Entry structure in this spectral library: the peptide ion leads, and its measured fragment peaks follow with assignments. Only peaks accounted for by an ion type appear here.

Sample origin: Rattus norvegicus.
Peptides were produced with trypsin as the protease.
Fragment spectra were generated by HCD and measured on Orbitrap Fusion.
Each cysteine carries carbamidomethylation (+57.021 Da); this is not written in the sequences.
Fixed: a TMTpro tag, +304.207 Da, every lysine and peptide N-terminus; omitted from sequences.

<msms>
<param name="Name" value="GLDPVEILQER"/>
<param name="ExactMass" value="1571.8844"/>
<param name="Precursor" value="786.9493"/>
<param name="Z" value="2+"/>
<peakList>
<p peak_mz="158.092" i="2" assignment="y1-NH3"/>
<p peak_mz="169.134" i="2" assignment="internal PV-CO"/>
<p peak_mz="175.119" i="14" assignment="y1"/>
<p peak_mz="197.128" i="2" assignment="internal PV"/>
<p peak_mz="242.150" i="1" assignment="internal LQ"/>
<p peak_mz="287.135" i="2" assignment="y2-NH3"/>
<p peak_mz="304.162" i="3" assignment="y2"/>
<p peak_mz="305.214" i="4" assignment="whole tag"/>
<p peak_mz="326.171" i="10" assignment="internal LDP"/>
<p peak_mz="362.236" i="6" assignment="b1"/>
<p peak_mz="415.193" i="2" assignment="y3-NH3"/>
<p peak_mz="432.220" i="3" assignment="y3"/>
<p peak_mz="439.255" i="5" assignment="internal PVEI"/>
<p peak_mz="441.198" i="1" assignment="internal DPVE"/>
<p peak_mz="447.325" i="2" assignment="a2"/>
<p peak_mz="475.320" i="3" assignment="b2"/>
<p peak_mz="528.278" i="1" assignment="y4-NH3"/>
<p peak_mz="545.304" i="3" assignment="y4"/>
<p peak_mz="552.339" i="3" assignment="internal PVEIL"/>
<p peak_mz="590.347" i="33" assignment="b3"/>
<p peak_mz="658.388" i="11" assignment="y5"/>
<p peak_mz="680.397" i="1" assignment="internal PVEILQ"/>
<p peak_mz="687.399" i="2" assignment="b4"/>
<p peak_mz="915.510" i="10" assignment="b6"/>
<p peak_mz="965.542" i="1" assignment="y8-H2O"/>
<p peak_mz="966.526" i="4" assignment="y8-NH3"/>
<p peak_mz="983.551" i="100" assignment="y8"/>
<p peak_mz="1028.593" i="3" assignment="b7"/>
<p peak_mz="1081.556" i="1" assignment="y9-NH3"/>
<p peak_mz="1098.578" i="3" assignment="y9"/>
</peakList>
</msms>
Probability: 99%

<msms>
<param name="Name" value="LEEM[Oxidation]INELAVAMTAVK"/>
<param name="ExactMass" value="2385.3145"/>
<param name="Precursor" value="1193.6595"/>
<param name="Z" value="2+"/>
<peakList>
<p peak_mz="305.214" i="31" assignment="whole tag"/>
<p peak_mz="357.177" i="7" assignment="internal INE"/>
<p peak_mz="390.303" i="17" assignment="a1"/>
<p peak_mz="418.298" i="31" assignment="b1"/>
<p peak_mz="451.320" i="100" assignment="y1"/>
<p peak_mz="547.341" i="30" assignment="b2"/>
<p peak_mz="550.388" i="37" assignment="y2"/>
<p peak_mz="621.425" i="24" assignment="y3"/>
<p peak_mz="648.388" i="12" assignment="a3"/>
<p peak_mz="676.383" i="24" assignment="b3"/>
<p peak_mz="722.473" i="21" assignment="y4"/>
<p peak_mz="759.420" i="24" assignment="b4-CH4SO"/>
<p peak_mz="823.417" i="12" assignment="b4"/>
<p peak_mz="853.512" i="17" assignment="y5"/>
<p peak_mz="872.503" i="12" assignment="b5-CH4SO"/>
<p peak_mz="924.550" i="30" assignment="y6"/>
<p peak_mz="936.502" i="12" assignment="b5"/>
<p peak_mz="986.547" i="10" assignment="b6-CH4SO"/>
<p peak_mz="1023.618" i="11" assignment="y7"/>
<p peak_mz="1094.654" i="9" assignment="y8"/>
<p peak_mz="1115.589" i="19" assignment="b7-CH4SO"/>
<p peak_mz="1161.663" i="20" assignment="prec-CH4SO++"/>
<p peak_mz="1179.584" i="13" assignment="b7"/>
<p peak_mz="1228.672" i="13" assignment="b8-CH4SO"/>
<p peak_mz="1292.669" i="8" assignment="b8"/>
<p peak_mz="1299.710" i="19" assignment="b9-CH4SO"/>
<p peak_mz="1363.711" i="8" assignment="b9"/>
<p peak_mz="1398.776" i="16" assignment="b10-CH4SO"/>
<p peak_mz="1450.822" i="6" assignment="y11"/>
<p peak_mz="1462.775" i="7" assignment="b10"/>
</peakList>
</msms>
Probability: 99%

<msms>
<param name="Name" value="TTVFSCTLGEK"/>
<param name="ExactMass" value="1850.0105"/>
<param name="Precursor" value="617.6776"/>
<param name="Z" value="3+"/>
<peakList>
<p peak_mz="120.081" i="51" assignment="F immonium"/>
<p peak_mz="171.113" i="2" assignment="internal LG"/>
<p peak_mz="187.144" i="9" assignment="internal TL-CO"/>
<p peak_mz="207.113" i="3" assignment="internal FS-CO"/>
<p peak_mz="215.139" i="3" assignment="internal TL"/>
<p peak_mz="217.097" i="3" assignment="internal FS-H2O"/>
<p peak_mz="235.108" i="8" assignment="internal FS"/>
<p peak_mz="248.070" i="2" assignment="internal SC"/>
<p peak_mz="262.085" i="2" assignment="internal CT"/>
<p peak_mz="281.679" i="2" assignment="y2-H2O++"/>
<p peak_mz="305.214" i="9" assignment="whole tag"/>
<p peak_mz="406.262" i="8" assignment="b1"/>
<p peak_mz="451.320" i="42" assignment="y1"/>
<p peak_mz="489.299" i="7" assignment="b2-H2O"/>
<p peak_mz="507.310" i="25" assignment="b2"/>
<p peak_mz="562.352" i="6" assignment="y2-H2O"/>
<p peak_mz="578.383" i="10" assignment="a3"/>
<p peak_mz="580.362" i="19" assignment="y2"/>
<p peak_mz="588.368" i="11" assignment="b3-H2O"/>
<p peak_mz="606.378" i="100" assignment="b3"/>
<p peak_mz="619.373" i="4" assignment="y3-H2O"/>
<p peak_mz="637.384" i="69" assignment="y3"/>
<p peak_mz="725.451" i="4" assignment="a4"/>
<p peak_mz="750.467" i="11" assignment="y4"/>
<p peak_mz="753.446" i="36" assignment="b4"/>
<p peak_mz="812.483" i="2" assignment="a5"/>
<p peak_mz="822.467" i="7" assignment="b5-H2O"/>
<p peak_mz="840.478" i="13" assignment="b5"/>
<p peak_mz="851.515" i="4" assignment="y5"/>
<p peak_mz="1000.508" i="3" assignment="b6"/>
<p peak_mz="1083.545" i="6" assignment="b7-H2O"/>
<p peak_mz="1101.556" i="3" assignment="b7"/>
</peakList>
</msms>
Probability: 99%

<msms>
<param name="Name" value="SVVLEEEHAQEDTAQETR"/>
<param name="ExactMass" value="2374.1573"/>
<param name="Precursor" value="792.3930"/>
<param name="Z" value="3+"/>
<peakList>
<p peak_mz="175.119" i="30" assignment="y1"/>
<p peak_mz="181.108" i="7" assignment="internal HA-CO"/>
<p peak_mz="209.103" i="23" assignment="internal HA"/>
<p peak_mz="241.082" i="10" assignment="internal EE-H2O"/>
<p peak_mz="243.134" i="13" assignment="internal LE"/>
<p peak_mz="249.098" i="11" assignment="internal EH-H2O"/>
<p peak_mz="259.092" i="18" assignment="internal EE"/>
<p peak_mz="259.140" i="8" assignment="y2-NH3"/>
<p peak_mz="267.108" i="17" assignment="internal EH"/>
<p peak_mz="276.166" i="54" assignment="y2"/>
<p peak_mz="305.214" i="21" assignment="whole tag"/>
<p peak_mz="392.246" i="29" assignment="b1"/>
<p peak_mz="405.209" i="9" assignment="y3"/>
<p peak_mz="463.320" i="7" assignment="a2"/>
<p peak_mz="473.304" i="7" assignment="b2-H2O"/>
<p peak_mz="491.314" i="46" assignment="b2"/>
<p peak_mz="533.267" i="9" assignment="y4"/>
<p peak_mz="562.388" i="9" assignment="a3"/>
<p peak_mz="590.383" i="100" assignment="b3"/>
<p peak_mz="604.304" i="16" assignment="y5"/>
<p peak_mz="605.324" i="7" assignment="b8-H2O++"/>
<p peak_mz="614.330" i="45" assignment="b8++"/>
<p peak_mz="643.291" i="18" assignment="y11++"/>
<p peak_mz="649.849" i="13" assignment="b9++"/>
<p peak_mz="703.466" i="56" assignment="b4"/>
<p peak_mz="705.352" i="78" assignment="y6"/>
<p peak_mz="713.878" i="14" assignment="b10++"/>
<p peak_mz="786.721" i="13" assignment="prec-NH3+++"/>
<p peak_mz="820.378" i="40" assignment="y7"/>
<p peak_mz="832.509" i="43" assignment="b5"/>
<p peak_mz="835.912" i="15" assignment="b12++"/>
<p peak_mz="949.421" i="44" assignment="y8"/>
<p peak_mz="961.551" i="46" assignment="b6"/>
<p peak_mz="1059.469" i="12" assignment="y9-H2O"/>
<p peak_mz="1060.456" i="19" assignment="y9-NH3"/>
<p peak_mz="1077.478" i="61" assignment="y9"/>
<p peak_mz="1090.593" i="70" assignment="b7"/>
<p peak_mz="1148.516" i="83" assignment="y10"/>
<p peak_mz="1285.575" i="27" assignment="y11"/>
<p peak_mz="1414.617" i="10" assignment="y12"/>
<p peak_mz="1672.703" i="7" assignment="y14"/>
</peakList>
</msms>
Probability: 99%

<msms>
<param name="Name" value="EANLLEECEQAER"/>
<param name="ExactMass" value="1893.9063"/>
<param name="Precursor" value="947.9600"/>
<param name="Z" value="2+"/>
<peakList>
<p peak_mz="158.092" i="15" assignment="y1-NH3"/>
<p peak_mz="175.119" i="72" assignment="y1"/>
<p peak_mz="305.214" i="55" assignment="whole tag"/>
<p peak_mz="375.199" i="15" assignment="y3"/>
<p peak_mz="406.262" i="27" assignment="a1"/>
<p peak_mz="434.257" i="100" assignment="b1"/>
<p peak_mz="477.297" i="9" assignment="a2"/>
<p peak_mz="486.230" i="10" assignment="y4-NH3"/>
<p peak_mz="503.257" i="43" assignment="y4"/>
<p peak_mz="505.293" i="22" assignment="b2"/>
<p peak_mz="619.336" i="51" assignment="b3"/>
<p peak_mz="704.425" i="18" assignment="a4"/>
<p peak_mz="732.420" i="50" assignment="b4"/>
<p peak_mz="792.330" i="32" assignment="y6"/>
<p peak_mz="845.504" i="33" assignment="b5"/>
<p peak_mz="921.371" i="39" assignment="y7"/>
<p peak_mz="938.954" i="13" assignment="prec-H2O++"/>
<p peak_mz="939.446" i="39" assignment="prec-NH3++"/>
<p peak_mz="974.546" i="23" assignment="b6"/>
<p peak_mz="1050.414" i="24" assignment="y8"/>
<p peak_mz="1103.590" i="12" assignment="b7"/>
<p peak_mz="1163.498" i="29" assignment="y9"/>
<p peak_mz="1276.581" i="20" assignment="y10"/>
<p peak_mz="1390.621" i="18" assignment="y11"/>
<p peak_mz="1461.663" i="46" assignment="y12"/>
</peakList>
</msms>
Probability: 99%

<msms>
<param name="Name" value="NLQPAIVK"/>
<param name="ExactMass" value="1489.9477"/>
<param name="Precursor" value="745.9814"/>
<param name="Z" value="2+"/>
<peakList>
<p peak_mz="169.097" i="5" assignment="internal PA"/>
<p peak_mz="242.150" i="3" assignment="internal LQ"/>
<p peak_mz="282.181" i="8" assignment="internal PAI"/>
<p peak_mz="305.214" i="28" assignment="whole tag"/>
<p peak_mz="381.250" i="2" assignment="internal PAIV"/>
<p peak_mz="391.262" i="6" assignment="a1"/>
<p peak_mz="419.257" i="58" assignment="b1"/>
<p peak_mz="451.320" i="64" assignment="y1"/>
<p peak_mz="504.346" i="19" assignment="a2"/>
<p peak_mz="532.341" i="47" assignment="b2"/>
<p peak_mz="550.388" i="39" assignment="y2"/>
<p peak_mz="632.405" i="21" assignment="a3"/>
<p peak_mz="643.374" i="6" assignment="b3-NH3"/>
<p peak_mz="660.400" i="100" assignment="b3"/>
<p peak_mz="663.473" i="19" assignment="y3"/>
<p peak_mz="734.509" i="6" assignment="y4"/>
<p peak_mz="737.469" i="7" assignment="prec-NH3++"/>
<p peak_mz="757.453" i="5" assignment="b4"/>
<p peak_mz="800.496" i="4" assignment="a5"/>
<p peak_mz="828.490" i="21" assignment="b5"/>
<p peak_mz="831.562" i="78" assignment="y5"/>
<p peak_mz="913.577" i="4" assignment="a6"/>
<p peak_mz="941.573" i="18" assignment="b6"/>
<p peak_mz="959.620" i="3" assignment="y6"/>
<p peak_mz="1040.643" i="9" assignment="b7"/>
<p peak_mz="1072.706" i="4" assignment="y7"/>
</peakList>
</msms>
Probability: 99%